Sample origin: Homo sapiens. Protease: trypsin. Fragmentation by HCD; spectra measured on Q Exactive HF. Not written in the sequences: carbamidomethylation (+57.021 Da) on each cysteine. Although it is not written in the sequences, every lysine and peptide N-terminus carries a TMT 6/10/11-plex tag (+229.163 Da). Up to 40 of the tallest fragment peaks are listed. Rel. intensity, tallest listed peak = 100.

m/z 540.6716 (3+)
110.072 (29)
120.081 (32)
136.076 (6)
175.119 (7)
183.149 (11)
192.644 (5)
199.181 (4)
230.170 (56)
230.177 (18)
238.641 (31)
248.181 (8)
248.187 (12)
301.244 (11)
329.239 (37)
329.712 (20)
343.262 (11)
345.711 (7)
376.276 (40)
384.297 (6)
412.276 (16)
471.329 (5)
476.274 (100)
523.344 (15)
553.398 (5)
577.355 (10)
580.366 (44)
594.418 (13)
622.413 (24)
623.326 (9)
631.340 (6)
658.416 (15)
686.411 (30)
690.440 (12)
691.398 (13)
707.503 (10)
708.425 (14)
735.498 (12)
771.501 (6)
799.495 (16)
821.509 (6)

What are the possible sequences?
VM[+15.9949]PLIIQGFK
Certainty: firm, 99%
Alternatives: none found

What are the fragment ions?
imm. F = 120.081; tag ion = 230.170; a1 = 301.244; b1 = 329.239; y1 = 376.276; b2-CH4SO = 412.276; b2 = 476.274; y2 = 523.344; y3 = 580.366; b4-CH4SO = 622.413; a4 = 658.416; b4 = 686.411; y4-NH3 = 691.398; y4 = 708.425; b5-CH4SO = 735.498; a5 = 771.501; b5 = 799.495; y5 = 821.509

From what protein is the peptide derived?
Selenide, water dikinase 1 (SEPHS1, P49903), residues 140 to 149.

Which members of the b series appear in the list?
b1, b2, b4 and b5.

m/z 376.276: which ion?
You are looking at y1 at m/z 376.276, which corresponds to the last residue (K), charge 1+.